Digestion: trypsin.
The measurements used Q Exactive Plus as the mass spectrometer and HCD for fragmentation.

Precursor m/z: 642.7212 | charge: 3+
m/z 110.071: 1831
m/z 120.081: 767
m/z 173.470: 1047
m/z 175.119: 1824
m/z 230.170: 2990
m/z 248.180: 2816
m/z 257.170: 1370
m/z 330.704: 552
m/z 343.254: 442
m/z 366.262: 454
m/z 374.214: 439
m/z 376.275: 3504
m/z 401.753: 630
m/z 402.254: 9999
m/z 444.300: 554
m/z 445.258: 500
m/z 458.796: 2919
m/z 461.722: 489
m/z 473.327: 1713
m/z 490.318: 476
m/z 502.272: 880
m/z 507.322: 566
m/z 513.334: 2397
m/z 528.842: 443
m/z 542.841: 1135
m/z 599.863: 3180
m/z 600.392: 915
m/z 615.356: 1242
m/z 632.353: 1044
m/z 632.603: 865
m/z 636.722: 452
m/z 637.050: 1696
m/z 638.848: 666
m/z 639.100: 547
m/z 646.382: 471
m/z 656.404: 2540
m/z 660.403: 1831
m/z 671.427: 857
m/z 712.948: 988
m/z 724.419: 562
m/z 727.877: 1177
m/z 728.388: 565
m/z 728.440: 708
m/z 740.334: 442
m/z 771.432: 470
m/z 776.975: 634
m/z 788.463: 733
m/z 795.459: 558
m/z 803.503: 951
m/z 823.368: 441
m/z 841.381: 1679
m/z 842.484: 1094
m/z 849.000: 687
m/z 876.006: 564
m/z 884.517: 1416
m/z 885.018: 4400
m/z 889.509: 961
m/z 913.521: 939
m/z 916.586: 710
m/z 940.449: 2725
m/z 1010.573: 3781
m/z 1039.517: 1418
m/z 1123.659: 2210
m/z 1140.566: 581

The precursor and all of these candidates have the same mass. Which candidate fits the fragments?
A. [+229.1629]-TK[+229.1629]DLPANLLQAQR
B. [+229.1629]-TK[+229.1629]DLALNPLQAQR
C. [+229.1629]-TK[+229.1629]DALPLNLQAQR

Answer: A

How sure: 99%
Fragment ions: b3++ = 402.254, y9 = 1010.573, b7++ = 599.863, tag ion = 230.170, b4++ = 458.796, b8++ = 656.404, y10 = 1123.659, y1 = 175.119, precursor-NH3+++ = 637.050, y5 = 615.356, b6++ = 542.841, y7 = 842.484, b9++ = 712.948, b3 = 803.503, y8 = 913.521, y4 = 502.272, b4 = 916.586, y6 = 728.440, b10++ = 776.975, b5++ = 507.322, precursor-H2O+++ = 636.722, y3 = 374.214